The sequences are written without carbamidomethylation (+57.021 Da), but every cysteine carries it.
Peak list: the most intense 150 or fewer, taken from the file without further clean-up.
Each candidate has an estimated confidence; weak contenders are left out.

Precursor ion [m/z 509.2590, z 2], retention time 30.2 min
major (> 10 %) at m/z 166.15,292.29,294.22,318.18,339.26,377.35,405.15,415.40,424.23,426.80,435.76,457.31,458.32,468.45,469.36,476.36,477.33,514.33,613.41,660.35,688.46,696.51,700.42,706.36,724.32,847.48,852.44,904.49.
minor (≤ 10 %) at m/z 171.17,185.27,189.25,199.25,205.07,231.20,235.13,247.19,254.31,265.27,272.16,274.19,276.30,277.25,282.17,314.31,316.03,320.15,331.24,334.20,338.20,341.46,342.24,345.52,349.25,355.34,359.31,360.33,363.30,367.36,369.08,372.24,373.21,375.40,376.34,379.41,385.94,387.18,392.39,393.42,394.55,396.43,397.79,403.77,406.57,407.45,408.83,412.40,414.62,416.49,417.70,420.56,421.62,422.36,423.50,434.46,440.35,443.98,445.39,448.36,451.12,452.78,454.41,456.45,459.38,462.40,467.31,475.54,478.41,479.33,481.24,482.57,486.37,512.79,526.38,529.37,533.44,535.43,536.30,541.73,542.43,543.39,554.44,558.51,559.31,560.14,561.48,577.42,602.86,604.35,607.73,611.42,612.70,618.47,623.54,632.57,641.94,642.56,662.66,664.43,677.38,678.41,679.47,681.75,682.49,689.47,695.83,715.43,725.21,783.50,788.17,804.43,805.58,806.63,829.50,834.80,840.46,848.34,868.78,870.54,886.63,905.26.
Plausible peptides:
1. LGM(ox)SVGYKF (confidence 99%)
Elemental formula: C47H72N10O13S | Mass error: +3.3 ppm | From protein: Outer membrane protein beta-barrel domain-containing protein (MXAN_5686, Q1D0J9) | Residues: 180-188 | Precursor neutral mass: 1016.503 Da
Matched peaks:
* 700.42 = y6
* 294.22 = y2
* 724.32 = b7
* 904.49 = y8
* 706.36 = b7-H2O
* 852.44 = b8
* 514.33 = y4
* 847.48 = y7
* 424.23 = y7²⁺
* 613.41 = y5
* 457.31 = y3
* 166.15 = y1
* 415.40 = y7-H2O²⁺
* 318.18 = b3
* 426.80 = b8²⁺
* 405.15 = b4
* 543.39 = b6-H2O
* 440.35 = y3-NH3
* 277.25 = y2-NH3
* 387.18 = b4-H2O
* 171.17 = b2
* 829.50 = y7-H2O
* 486.37 = b5-H2O
* 725.21 = b7 13C
* 848.34 = y7 13C

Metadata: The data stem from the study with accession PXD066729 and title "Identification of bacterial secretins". Conditions of this sample: organism: Myxococcus xanthus; strain: DK1622; material: cell envelope. Digest: trypsin. The spectra come from LTQ Orbitrap Elite, and fragmentation was by CID. Fragment tolerance: 0.5 m/z.